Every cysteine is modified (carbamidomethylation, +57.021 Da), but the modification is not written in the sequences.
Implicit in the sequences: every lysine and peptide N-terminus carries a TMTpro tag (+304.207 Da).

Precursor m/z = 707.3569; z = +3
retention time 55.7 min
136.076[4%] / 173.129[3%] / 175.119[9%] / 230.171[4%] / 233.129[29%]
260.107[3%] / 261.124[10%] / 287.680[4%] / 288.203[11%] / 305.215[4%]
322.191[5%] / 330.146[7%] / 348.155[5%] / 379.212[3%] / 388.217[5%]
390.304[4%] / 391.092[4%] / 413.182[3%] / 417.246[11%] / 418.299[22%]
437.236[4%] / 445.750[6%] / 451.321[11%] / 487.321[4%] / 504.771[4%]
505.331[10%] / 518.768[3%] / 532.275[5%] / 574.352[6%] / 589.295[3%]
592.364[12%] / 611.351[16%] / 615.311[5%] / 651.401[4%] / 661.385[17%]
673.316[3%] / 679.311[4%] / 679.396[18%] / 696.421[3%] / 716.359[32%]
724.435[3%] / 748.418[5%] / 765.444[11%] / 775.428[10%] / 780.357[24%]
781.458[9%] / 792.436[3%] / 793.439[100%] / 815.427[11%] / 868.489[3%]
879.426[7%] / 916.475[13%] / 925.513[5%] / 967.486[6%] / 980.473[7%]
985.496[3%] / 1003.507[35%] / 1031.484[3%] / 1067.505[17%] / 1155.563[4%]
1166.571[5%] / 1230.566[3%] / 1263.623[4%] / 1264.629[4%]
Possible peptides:
- ISSSNPYSTVTM[Oxidation]DELR 99%
Modifications: oxidation on M12
Precursor mass error: +2.9 ppm
Matched intensity: 79%
Bond coverage: 15 of 15
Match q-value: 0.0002
Source protein: Alpha-actinin-2 (Actn2, Q9JI91)
Position in protein: 593-608
Order not fixed by the main ion series: none
What each peak is:
- 136.076: Y immonium
- 175.119: y_1
- 233.129: int. PY-CO
- 261.124: int. PY
- 288.203: y_2
- 305.215: whole tag
- 330.146: int. PYS-H2O
- 348.155: int. PYS
- 390.304: a_1
- 417.246: y_3
- 418.299: b_1
- 487.321: b_2-H2O
- 505.331: b_2
- 532.275: y_4
- 574.352: b_3-H2O
- 592.364: b_3
- 615.311: y_5-CH4SO
- 651.401: a_4
- 661.385: b_4-H2O
- 679.311: y_5
- 679.396: b_4
- 716.359: y_6-CH4SO
- 765.444: a_5
- 775.428: b_5-H2O
- 780.357: y_6
- 793.439: b_5
- 815.427: y_7-CH4SO
- 879.426: y_7
- 916.475: y_8-CH4SO
- 980.473: y_8
- 1003.507: y_9-CH4SO
- 1067.505: y_9
- 1166.571: y_10-CH4SO
- 1230.566: y_10
- 1263.623: y_11-CH4SO
- 1264.629: y_11-CH4SO 13C

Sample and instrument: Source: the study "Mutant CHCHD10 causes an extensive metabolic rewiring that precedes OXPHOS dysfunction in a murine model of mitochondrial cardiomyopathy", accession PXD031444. Biological source: Mus musculus. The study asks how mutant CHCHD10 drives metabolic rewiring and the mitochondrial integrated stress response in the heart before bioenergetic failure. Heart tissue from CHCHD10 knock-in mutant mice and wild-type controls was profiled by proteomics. Recorded for this sample: material: heart. Peptides were produced with trypsin as the protease. Spectra were acquired by HCD fragmentation; the instrument was Orbitrap Fusion Lumos.